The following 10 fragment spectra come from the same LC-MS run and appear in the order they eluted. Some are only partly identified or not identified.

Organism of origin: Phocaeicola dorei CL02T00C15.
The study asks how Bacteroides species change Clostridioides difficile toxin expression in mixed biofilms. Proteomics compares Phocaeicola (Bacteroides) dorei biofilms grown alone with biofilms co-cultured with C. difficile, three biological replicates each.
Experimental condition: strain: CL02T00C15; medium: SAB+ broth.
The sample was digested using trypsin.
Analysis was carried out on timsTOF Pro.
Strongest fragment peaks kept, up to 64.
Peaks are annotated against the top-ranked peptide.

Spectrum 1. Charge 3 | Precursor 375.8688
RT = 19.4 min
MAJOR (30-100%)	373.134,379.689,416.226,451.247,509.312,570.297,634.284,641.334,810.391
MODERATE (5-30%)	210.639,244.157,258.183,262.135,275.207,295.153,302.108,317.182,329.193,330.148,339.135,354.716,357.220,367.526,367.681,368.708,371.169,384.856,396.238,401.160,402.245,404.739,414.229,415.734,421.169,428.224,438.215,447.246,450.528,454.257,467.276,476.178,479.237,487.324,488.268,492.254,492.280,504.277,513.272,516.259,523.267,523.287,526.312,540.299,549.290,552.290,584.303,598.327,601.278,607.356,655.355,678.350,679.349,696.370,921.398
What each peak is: no assignments
Proposed sequence: no peptide assigned

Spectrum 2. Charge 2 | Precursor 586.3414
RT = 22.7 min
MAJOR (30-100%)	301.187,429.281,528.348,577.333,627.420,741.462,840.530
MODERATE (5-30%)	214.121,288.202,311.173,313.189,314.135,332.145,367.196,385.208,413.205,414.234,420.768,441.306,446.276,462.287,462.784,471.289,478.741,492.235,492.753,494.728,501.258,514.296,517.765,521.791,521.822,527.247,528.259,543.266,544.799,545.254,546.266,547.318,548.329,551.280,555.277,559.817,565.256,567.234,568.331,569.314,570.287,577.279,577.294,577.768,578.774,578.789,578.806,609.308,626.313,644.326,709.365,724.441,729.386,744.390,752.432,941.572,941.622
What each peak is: y(3) = 301.187, internal VNV = 313.189, b(3)-H2O = 314.135, b(3) = 332.145, b(4)-H2O = 413.205, internal TVNV = 414.234, y(8)++ = 420.768, y(4) = 429.281, y(9)-H2O++ = 462.287, y(9)-NH3++ = 462.784, y(9)++ = 471.289, y(10)++ = 521.822, b(5)-H2O = 527.247, y(5) = 528.348, b(5) = 545.254, precursor-H2O++ = 577.333, b(6)-H2O = 626.313, y(6) = 627.420, b(6) = 644.326, y(7)-NH3 = 724.441, y(7) = 741.462, y(8) = 840.530, y(9) = 941.572
Proposed sequence: ETTVNVVKPGK
Certainty: 99%

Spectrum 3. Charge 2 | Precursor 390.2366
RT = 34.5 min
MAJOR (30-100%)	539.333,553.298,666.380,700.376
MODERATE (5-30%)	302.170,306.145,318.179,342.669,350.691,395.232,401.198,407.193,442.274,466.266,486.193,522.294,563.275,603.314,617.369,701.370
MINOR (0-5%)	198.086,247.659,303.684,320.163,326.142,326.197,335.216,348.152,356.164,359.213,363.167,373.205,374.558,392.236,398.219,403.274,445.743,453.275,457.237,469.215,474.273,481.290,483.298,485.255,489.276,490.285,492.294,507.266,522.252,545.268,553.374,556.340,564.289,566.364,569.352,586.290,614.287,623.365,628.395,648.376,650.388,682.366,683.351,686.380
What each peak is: internal SAF = 306.145, internal AFT = 320.163, y(3) = 395.232, internal SAFT = 407.193, y(4) = 466.266, y(5) = 553.298, y(6)-H2O = 648.376, y(6) = 666.380
Proposed sequence: LLSAFTK
Certainty: 70%
Other candidates: none of these (prob. 30%)

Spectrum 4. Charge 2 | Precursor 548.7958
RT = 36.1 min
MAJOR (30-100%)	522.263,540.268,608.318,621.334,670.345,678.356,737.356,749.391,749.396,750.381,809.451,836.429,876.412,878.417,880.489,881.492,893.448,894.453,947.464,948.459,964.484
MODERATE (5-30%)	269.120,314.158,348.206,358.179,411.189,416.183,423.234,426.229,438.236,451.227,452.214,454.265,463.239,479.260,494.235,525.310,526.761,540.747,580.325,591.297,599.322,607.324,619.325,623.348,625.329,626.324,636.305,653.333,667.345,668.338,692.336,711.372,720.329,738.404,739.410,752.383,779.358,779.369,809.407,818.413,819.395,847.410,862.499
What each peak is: internal ALHE = 451.227, internal LHEV = 479.260, b(6)-NH3 = 591.297, y(6)-H2O = 607.324, b(6) = 608.318, y(6) = 625.329, b(7)-NH3 = 720.329, b(7) = 737.356, y(8) = 809.451, b(8)-H2O = 818.413, b(8)-NH3 = 819.395, b(8) = 836.429, b(9)-NH3 = 876.412, y(9) = 880.489, y(9) iso1 = 881.492, b(9) = 893.448, b(9) iso1 = 894.453, b(10)-NH3 = 947.464, b(10)-NH3 iso1 = 948.459, b(10) = 964.484
Proposed sequence: TNAALHEVGAL isolated at M+1
Certainty: 90%

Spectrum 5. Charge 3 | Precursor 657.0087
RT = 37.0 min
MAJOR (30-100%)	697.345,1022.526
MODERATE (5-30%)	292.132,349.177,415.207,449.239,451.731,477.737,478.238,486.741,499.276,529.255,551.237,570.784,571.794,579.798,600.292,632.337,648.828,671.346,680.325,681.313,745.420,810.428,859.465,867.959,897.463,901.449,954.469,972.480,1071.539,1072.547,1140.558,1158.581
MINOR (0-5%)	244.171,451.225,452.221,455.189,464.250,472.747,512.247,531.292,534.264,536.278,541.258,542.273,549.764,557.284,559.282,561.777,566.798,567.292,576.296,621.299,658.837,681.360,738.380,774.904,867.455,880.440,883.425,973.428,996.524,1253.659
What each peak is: no assignments
Proposed sequence: unknown
Several fragments fit a peptide of similar m/z: YAVSHLETAVSLPANHMK/3 at m/z 656.67, with y(4) = 529.255, y(5) = 600.292, b(6) = 671.346, y(6) = 697.345, y(7) = 810.428, y(8) = 897.463, b(9) = 972.480, y(9) = 996.524, b(11) = 1158.581

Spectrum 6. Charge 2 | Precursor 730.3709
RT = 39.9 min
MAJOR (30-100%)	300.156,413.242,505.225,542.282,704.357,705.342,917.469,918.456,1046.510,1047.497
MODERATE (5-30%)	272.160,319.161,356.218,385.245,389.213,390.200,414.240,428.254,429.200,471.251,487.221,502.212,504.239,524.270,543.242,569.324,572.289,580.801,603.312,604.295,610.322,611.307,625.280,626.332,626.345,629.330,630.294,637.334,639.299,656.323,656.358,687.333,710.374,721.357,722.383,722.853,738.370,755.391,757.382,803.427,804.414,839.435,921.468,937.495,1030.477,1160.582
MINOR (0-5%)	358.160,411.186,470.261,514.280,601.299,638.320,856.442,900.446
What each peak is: no assignments
Proposed sequence: none found
Several fragments fit a peptide of similar m/z: DALLENVTVDANGK/2 at m/z 729.88, with b(3) = 300.156, y(4) = 389.213, b(4) = 413.242, y(5) = 504.239, b(5) = 542.282, y(6) = 603.312, b(6) = 656.323, y(7) = 704.357, b(7) = 755.391, y(8) = 803.427, b(8) = 856.442, y(9) = 917.469, y(10) = 1046.510

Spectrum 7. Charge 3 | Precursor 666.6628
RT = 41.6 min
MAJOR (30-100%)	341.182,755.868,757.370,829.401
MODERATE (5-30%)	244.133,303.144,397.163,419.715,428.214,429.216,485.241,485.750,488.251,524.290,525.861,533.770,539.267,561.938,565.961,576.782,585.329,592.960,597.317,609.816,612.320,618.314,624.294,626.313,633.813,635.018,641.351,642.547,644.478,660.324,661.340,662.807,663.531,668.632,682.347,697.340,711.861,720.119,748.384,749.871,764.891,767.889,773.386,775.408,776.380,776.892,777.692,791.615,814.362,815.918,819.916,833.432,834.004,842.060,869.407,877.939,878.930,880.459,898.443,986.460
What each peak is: no assignments
Proposed sequence: no peptide assigned

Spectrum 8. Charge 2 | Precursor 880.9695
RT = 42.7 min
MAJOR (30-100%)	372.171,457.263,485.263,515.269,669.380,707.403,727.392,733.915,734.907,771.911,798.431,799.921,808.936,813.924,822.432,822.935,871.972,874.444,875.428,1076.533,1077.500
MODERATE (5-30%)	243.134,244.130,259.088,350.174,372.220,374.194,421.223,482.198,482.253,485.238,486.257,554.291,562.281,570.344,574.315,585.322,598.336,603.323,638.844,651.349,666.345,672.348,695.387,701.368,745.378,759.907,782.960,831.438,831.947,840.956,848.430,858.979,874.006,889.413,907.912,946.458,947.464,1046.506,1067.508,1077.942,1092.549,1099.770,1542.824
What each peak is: b(2) = 243.134, y(3) = 350.174, b(3) = 372.171, a(4) = 457.263, y(8)++ = 482.253, b(4) = 485.263, internal DKEI = 486.257, b(10)++ = 585.322, b(5) = 598.336, y(11)++ = 638.844, b(6) = 669.380, y(12)++ = 695.387, y(13)++ = 759.907, b(13)++ = 771.911, b(7) = 798.431, b(14)-NH3++ = 813.924, b(14)++ = 822.432, precursor-H2O++ = 871.972, y(9) = 1092.549, b(13) = 1542.824
Proposed sequence: IEELLAEKDKEIMTV
Certainty: 99%

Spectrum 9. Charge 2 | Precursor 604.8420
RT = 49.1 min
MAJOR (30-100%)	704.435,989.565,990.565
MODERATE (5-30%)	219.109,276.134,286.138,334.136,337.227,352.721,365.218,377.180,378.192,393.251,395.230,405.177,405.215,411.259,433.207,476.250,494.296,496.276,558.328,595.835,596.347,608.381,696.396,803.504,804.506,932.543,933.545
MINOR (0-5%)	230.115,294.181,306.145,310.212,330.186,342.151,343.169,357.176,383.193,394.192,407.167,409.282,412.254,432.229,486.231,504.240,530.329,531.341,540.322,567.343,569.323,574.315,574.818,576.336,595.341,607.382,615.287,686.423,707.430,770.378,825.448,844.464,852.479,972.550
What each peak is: b(3) = 276.134, internal GEV = 286.138, y(2) = 294.181, internal VPL = 310.212, y(6)++ = 352.721, a(4) = 377.180, internal GEVP = 383.193, y(7)-H2O++ = 393.251, y(3) = 395.230, b(4) = 405.177, internal VPLV = 409.282, internal PLVT = 411.259, internal FGEV = 433.207, a(5) = 476.250, b(5)-H2O = 486.231, y(4) = 494.296, b(5) = 504.240, internal PLVTF = 558.328, y(5) = 607.382, y(5) iso1 = 608.381, y(6)-H2O = 686.423, y(6) = 704.435, y(7) = 803.504, y(7) iso1 = 804.506, y(8) = 932.543, y(8) iso1 = 933.545, y(9) = 989.565, y(9) iso1 = 990.565
Proposed sequence: AFGEVPLVTFK isolated at M+1
Certainty: 90%

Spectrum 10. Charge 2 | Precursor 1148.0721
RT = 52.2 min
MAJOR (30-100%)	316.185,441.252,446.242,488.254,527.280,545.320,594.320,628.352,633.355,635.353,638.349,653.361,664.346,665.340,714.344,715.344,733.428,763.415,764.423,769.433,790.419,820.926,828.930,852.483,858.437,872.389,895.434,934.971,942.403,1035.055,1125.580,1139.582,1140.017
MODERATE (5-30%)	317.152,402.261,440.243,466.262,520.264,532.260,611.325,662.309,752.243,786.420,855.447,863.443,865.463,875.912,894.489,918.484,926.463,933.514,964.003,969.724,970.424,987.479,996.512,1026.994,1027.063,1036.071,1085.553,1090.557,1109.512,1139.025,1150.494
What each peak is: no assignments
Proposed sequence: unassigned